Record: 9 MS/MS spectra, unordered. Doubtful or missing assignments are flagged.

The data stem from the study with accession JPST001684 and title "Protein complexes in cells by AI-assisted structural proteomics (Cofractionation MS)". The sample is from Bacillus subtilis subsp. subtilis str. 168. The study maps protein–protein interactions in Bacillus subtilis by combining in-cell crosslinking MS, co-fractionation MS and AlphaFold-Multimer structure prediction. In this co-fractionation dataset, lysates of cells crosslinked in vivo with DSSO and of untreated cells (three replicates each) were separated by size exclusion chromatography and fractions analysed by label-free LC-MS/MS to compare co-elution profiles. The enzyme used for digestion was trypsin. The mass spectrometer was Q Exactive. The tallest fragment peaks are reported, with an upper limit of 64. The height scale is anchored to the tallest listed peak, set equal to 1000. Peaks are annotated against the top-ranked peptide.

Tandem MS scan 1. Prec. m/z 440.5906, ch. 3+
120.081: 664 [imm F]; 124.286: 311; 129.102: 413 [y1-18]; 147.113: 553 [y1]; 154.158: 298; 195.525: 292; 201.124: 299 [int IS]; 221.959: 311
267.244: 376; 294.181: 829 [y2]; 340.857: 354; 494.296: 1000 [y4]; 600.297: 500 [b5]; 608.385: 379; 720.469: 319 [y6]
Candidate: NKEDILISLFK (90%)
Monoisotopic mass: 1318.7497 Da
Mass error: +0.2 ppm
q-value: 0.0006
Precursor neutral mass: 1318.750 Da
Order taken from the database: N1-I5, S8-L9

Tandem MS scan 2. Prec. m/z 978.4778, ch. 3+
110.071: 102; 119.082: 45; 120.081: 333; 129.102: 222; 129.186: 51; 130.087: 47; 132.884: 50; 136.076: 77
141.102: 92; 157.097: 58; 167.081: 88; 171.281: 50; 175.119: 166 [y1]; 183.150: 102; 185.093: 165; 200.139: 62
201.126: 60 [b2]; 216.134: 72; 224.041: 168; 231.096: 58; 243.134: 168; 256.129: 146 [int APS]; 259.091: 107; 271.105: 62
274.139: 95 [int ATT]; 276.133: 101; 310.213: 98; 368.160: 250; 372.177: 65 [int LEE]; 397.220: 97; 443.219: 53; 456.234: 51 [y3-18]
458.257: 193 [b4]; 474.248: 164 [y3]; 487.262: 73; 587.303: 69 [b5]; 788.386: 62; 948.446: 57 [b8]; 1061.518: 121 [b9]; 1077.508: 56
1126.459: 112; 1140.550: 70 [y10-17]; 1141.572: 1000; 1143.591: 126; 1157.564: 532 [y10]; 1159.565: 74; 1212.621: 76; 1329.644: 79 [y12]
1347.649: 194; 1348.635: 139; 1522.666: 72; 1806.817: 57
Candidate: ISKEEMTEILEEATTAPSSVNAQPW[+15.9949]R (60%); ISKEEM[+15.9949]TEILEEATTAPSSVNAQPWR (20%); ISKEEMTEILEEATTAPSSVNAQP[+15.9949]WR (5%)
These differ only in where the modification sits.
Precursor neutral mass: 2932.412 Da

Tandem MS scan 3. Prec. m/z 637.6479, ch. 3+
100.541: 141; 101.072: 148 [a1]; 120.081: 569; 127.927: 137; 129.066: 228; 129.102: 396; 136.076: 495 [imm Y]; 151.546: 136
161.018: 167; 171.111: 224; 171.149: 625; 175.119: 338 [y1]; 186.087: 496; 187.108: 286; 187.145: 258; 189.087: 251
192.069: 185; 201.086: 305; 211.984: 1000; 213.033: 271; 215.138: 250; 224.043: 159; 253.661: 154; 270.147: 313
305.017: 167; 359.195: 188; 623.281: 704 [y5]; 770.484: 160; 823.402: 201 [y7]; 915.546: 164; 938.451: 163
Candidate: QYAELIGQANSITEMSR (60%); something else (40%)
Precursor neutral mass: 1909.922 Da

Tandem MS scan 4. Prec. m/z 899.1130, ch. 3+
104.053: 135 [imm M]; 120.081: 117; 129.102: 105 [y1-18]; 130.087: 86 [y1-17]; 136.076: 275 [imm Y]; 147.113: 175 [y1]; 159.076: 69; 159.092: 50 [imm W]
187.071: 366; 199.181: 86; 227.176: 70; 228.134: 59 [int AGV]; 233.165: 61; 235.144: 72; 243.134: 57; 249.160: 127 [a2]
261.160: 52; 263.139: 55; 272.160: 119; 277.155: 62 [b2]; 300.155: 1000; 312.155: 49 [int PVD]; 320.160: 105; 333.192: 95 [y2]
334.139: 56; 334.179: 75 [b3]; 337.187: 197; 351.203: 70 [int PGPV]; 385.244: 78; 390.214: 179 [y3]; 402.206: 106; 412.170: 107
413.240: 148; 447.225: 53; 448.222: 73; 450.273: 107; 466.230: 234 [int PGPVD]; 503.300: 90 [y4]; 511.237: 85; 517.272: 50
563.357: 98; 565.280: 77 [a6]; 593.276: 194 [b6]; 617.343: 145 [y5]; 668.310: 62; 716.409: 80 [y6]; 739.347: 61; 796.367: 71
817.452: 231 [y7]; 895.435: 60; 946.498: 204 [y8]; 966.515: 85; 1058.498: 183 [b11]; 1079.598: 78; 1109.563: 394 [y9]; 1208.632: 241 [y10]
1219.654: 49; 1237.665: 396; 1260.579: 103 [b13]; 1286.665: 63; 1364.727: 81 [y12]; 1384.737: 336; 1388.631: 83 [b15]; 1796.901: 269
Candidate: YIGMGAPGPVDMAAGVVYETVNLGWK (99%)
Monoisotopic mass: 2694.3186 Da
Mass error: -0.5 ppm
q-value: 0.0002
Precursor neutral mass: 2694.317 Da
Order taken from the database: Y1-I2, M4-A6, P7-D11, M12-A13

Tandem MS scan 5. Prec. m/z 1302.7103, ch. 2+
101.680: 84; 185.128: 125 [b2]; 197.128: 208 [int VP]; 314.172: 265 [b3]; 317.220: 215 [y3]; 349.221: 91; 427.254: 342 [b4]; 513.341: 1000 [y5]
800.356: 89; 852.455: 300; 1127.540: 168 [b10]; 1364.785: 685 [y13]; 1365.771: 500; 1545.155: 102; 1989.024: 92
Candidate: AIEILDEEVDIPQSQVVNVPVIGK (90%)
Monoisotopic mass: 2603.4058 Da
Mass error: +0.1 ppm
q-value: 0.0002
Precursor neutral mass: 2603.406 Da
Order taken from the database: A1-I2, L5-D10, P12-V19, P20-V21, I22-K24

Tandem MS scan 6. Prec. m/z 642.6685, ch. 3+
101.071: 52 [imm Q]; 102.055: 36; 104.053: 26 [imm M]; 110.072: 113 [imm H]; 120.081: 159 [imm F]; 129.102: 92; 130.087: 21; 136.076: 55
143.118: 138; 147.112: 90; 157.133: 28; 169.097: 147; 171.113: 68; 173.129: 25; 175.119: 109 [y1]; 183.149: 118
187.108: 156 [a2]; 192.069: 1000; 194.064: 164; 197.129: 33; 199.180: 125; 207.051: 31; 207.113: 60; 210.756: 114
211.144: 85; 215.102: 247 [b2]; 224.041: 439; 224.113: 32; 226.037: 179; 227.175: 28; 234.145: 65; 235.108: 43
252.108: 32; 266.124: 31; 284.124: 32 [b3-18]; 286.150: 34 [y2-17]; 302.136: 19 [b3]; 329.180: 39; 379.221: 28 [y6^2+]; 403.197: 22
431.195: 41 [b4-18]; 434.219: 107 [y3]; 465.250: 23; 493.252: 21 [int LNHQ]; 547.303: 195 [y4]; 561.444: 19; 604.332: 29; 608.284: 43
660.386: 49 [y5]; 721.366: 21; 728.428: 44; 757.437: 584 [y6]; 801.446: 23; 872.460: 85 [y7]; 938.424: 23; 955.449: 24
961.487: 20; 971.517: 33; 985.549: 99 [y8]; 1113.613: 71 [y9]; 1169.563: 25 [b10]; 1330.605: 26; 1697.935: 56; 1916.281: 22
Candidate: VDSFLNHQIDPLLMQR (99%)
Monoisotopic mass: 1924.9829 Da
Mass error: +0.4 ppm
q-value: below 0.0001
Precursor neutral mass: 1924.984 Da
Order taken from the database: V1-D2, F4-H7, M14-Q15

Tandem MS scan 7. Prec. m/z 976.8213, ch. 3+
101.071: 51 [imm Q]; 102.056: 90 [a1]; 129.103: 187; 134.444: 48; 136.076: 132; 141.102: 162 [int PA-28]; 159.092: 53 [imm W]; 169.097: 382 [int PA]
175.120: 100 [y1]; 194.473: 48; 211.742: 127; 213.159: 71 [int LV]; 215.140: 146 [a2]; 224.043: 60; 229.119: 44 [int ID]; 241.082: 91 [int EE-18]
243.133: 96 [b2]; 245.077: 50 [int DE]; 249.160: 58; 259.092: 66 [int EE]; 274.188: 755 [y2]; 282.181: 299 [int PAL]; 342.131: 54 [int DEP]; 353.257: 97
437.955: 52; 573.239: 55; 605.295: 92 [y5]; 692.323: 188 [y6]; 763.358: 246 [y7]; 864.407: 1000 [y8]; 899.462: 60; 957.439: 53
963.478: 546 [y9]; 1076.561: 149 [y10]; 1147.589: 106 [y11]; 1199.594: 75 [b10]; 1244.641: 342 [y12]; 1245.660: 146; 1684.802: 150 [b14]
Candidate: ELEEEGVKWVQIDEPALVTASSEDVR (90%)
Monoisotopic mass: 2927.4400 Da
Mass error: +0.7 ppm
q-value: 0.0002
Precursor neutral mass: 2927.442 Da
Order taken from the database: E1-L2, E3-V10, Q11-E14, S22-D24

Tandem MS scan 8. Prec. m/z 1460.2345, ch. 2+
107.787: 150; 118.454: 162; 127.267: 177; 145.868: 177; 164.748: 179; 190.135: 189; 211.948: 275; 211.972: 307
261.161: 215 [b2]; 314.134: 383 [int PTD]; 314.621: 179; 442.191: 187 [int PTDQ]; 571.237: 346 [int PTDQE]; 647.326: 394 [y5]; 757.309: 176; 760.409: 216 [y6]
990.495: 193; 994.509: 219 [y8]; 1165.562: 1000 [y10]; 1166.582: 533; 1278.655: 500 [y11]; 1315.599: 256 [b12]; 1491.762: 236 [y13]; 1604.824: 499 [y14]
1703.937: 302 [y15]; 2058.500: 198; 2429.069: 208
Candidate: IFAPTDQEGEQVINVIGNAYIEEEIK (90%)
Monoisotopic mass: 2918.4549 Da
Mass error: -0.2 ppm
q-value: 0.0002
Precursor neutral mass: 2918.454 Da
Order taken from the database: I1-F2, A3-Q11, N14-V15, G17-N18, A19-Y20, E22-K26

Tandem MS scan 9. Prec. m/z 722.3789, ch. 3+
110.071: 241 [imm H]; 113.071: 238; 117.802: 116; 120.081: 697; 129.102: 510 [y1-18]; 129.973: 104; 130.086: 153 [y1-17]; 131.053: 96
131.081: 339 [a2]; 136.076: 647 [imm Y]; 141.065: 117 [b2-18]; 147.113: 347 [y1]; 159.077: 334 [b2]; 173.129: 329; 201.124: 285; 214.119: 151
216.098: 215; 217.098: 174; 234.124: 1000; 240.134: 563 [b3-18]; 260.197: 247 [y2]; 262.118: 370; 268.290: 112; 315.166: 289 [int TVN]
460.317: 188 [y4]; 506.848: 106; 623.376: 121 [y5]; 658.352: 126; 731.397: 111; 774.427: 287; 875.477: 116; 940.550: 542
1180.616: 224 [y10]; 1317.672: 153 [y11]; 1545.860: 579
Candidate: GTVNTVIYHNDTNLYTVLK (90%)
Monoisotopic mass: 2164.1164 Da
Mass error: -0.7 ppm
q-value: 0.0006
Precursor neutral mass: 2164.115 Da
Order taken from the database: G1-T2, V3-Y8, N10-L14, T16-V17